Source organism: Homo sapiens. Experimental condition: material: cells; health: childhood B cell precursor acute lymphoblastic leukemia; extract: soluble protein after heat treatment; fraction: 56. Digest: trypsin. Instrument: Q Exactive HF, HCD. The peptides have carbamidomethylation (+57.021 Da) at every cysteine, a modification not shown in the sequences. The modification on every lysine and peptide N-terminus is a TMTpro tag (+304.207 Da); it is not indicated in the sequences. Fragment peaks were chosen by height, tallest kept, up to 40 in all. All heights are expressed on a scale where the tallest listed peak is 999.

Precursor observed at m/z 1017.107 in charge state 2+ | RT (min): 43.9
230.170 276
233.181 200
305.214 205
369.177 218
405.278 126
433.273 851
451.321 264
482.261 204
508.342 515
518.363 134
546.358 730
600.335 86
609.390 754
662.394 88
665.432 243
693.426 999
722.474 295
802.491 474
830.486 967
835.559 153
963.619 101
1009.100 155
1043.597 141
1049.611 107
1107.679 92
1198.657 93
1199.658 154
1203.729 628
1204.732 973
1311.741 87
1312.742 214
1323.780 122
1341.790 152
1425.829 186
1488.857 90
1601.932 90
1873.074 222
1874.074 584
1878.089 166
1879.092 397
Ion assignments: y1+ +K = 451.321; y2+ +G = 508.342; y3+ +T = 609.390; y4+ +I = 722.474; y5+ +L = 835.559; y6+ +Q = 963.619; y8+ +PE(me) = 1203.729; b1+ +Q = 433.273; b2+ +L = 546.358; b3+ +F = 693.426; b4+ +H = 830.486; b7+ +PE(me)Q = 1198.657; b8+ +L = 1311.741; a1+ = 405.278; a2+ = 518.363; a3+ = 665.432; a4+ = 802.491; internal PE(me)Q = 369.177; internal PE(me)QL = 482.261; tag ion = 305.214
ID: QLFHPE(me)QLITGK
Match probability: 0.80
Competing matches: QIFHPE(me)QLITGK (0.10)